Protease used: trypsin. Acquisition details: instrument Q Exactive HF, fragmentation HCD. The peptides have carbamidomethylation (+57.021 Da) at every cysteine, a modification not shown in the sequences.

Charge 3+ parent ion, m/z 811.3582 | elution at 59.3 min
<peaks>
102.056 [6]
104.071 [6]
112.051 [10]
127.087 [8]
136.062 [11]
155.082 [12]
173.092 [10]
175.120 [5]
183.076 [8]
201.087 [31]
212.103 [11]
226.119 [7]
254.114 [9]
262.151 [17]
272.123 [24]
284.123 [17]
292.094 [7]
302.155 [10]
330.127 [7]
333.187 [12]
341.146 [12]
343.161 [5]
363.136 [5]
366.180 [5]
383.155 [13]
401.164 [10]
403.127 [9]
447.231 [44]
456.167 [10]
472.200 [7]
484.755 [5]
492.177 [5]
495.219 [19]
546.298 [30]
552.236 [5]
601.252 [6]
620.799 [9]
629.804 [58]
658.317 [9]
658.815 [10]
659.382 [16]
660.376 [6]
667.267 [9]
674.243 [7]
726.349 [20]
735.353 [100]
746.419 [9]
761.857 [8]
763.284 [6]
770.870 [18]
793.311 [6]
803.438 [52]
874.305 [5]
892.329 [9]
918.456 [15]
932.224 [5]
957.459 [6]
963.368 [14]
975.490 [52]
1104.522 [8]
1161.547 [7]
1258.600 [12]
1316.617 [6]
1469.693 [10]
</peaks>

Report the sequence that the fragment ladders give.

The uncharged mass of the precursor at m/z 811.3582 (3+) is 2431.053 Da.

y series | from C-terminus | start H2O + H+ (19.018):
y1 175.120: +156.102 = R
y2 262.151: +87.031 = S
y3 333.187: +71.036 = A
y4 447.231: +114.044 = N
y5 546.298: +99.067 = V
y6 659.382: +113.084 = L/I
y7 746.419: +87.037 = S
y8 803.438: +57.019 = G
y9 918.456: +115.018 = D
y10 975.490: +57.034 = G
y11 1104.522: +129.032 = E
y12 1161.547: +57.025 = G
y13 1258.600: +97.053 = P
y? 1469.693: +211.093 = a gap that could be N + P
Going from the last y ion to the whole peptide (MH+): 962.37 = a gap, not read here

We read the b series from the N-terminus, starting from a proton (1.007):
b2 201.087: +200.080 = a gap that could be A + E
b3 272.123: +71.036 = A
b4 401.164: +129.041 = E
b5 472.200: +71.036 = A
b6 601.252: +129.052 = E
b? 892.329: +291.077 = a gap that could be C(+57.02) + M
b? 963.368: +71.039 = A

Putting the steps together: (200.080 Da)AEAE(291.077 Da)A(211.093 Da)PGEGDGSLVNASR. This is not a full sequence. I and L are not distinguished.

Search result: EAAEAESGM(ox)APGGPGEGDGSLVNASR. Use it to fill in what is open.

Gap 200.080 -> EA (200.080)
Gap 291.077 -> SGM(ox) (291.089)
Gap 211.093 -> PGG (211.096)
Its calculated mass is 2431.056 Da, and the precursor gives 2431.053.

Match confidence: 0.99
Identified fragments:
a1 102.056
internal PG-28 127.087
internal PG 155.082
a2 173.092
y1 175.120
b2-18 183.076
b2 201.087
internal PGG 212.103
internal APG 226.119
b3-18 254.114
y2 262.151
b3 272.123
internal PGE 284.123
internal SGM(ox) 292.094
internal EAE 330.127
y3 333.187
internal GPGE 341.146
internal AAEA 343.161
internal PGGPG 366.180
b4-18 383.155
b4 401.164
y4 447.231
b5 472.200
internal PGGPGE 495.219
y5 546.298
b6 601.252
y13-18(2+) 620.799
y13(2+) 629.804
y14(2+) 658.317
y14(2+) 13C 658.815
y6 659.382
y16-18(2+) 726.349
y16(2+) 735.353
y7 746.419
y17-18(2+) 761.857
y17(2+) 770.870
y8 803.438
b9 892.329
y9 918.456
y10-18 957.459
b10 963.368
y10 975.490
y11 1104.522
y12 1161.547
y13 1258.600
y16 1469.693